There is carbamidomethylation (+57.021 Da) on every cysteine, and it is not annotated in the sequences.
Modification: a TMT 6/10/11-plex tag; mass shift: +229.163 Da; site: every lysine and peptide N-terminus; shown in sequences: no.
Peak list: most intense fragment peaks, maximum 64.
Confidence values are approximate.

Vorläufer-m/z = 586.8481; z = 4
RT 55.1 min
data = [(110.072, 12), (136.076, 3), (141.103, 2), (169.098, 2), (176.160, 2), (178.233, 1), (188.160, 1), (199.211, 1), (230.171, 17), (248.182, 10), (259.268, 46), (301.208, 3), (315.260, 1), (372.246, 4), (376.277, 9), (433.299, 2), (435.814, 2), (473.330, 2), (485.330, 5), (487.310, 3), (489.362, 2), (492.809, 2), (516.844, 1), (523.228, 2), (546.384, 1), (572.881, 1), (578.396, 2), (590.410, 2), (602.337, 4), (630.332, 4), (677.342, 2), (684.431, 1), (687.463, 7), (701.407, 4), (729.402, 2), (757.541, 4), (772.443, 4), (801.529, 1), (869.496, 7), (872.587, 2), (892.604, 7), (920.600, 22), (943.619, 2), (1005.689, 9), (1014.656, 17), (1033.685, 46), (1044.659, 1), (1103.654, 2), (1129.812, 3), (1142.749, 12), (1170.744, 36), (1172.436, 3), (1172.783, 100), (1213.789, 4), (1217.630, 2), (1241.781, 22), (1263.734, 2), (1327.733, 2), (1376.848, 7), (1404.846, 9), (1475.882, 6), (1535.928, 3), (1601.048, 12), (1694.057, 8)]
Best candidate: KIGYLHAYAPAVN(-17.03)EK [more likely than not]
Explained peaks: [(110.072, "H immonium"), (136.076, "Y immonium"), (230.171, "tag ion"), (376.277, "y1"), (487.310, "y2-H2O"), (602.337, "y3"), (701.407, "y4"), (757.541, "b3"), (772.443, "y5"), (869.496, "y6"), (892.604, "a4"), (920.600, "b4"), (1005.689, "a5"), (1033.685, "b5"), (1142.749, "a6"), (1170.744, "b6"), (1213.789, "a7"), (1241.781, "b7"), (1376.848, "a8"), (1404.846, "b8"), (1475.882, "b9")]

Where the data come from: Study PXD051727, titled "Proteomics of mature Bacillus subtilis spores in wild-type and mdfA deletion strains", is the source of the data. Organism of origin: Bacillus subtilis PY79. The study asks how metabolic differentiation during sporulation, which depends on the mdfA (yjbA) gene, affects the proteome of mature Bacillus subtilis spores. Wild-type and mdfA deletion spores were labelled with two TMT10plex tags (129C and 130N), combined, and split into eight high-pH reversed-phase fractions. Spores lysed in 8 M urea, reduced with TCEP, alkylated with chloroacetamide, digested with LysC and trypsin, C18 desalted, TMT10plex labelled, high-pH reversed-phase fractionated into 8 fractions; nano-UPLC C18 with Orbitrap Fusion Lumos HCD data-dependent acquisition. Experimental condition: strain: PY79; material: mature spores; extract: high pH reversed-phase peptide fraction; fraction: 7. The digesting enzyme was trypsin.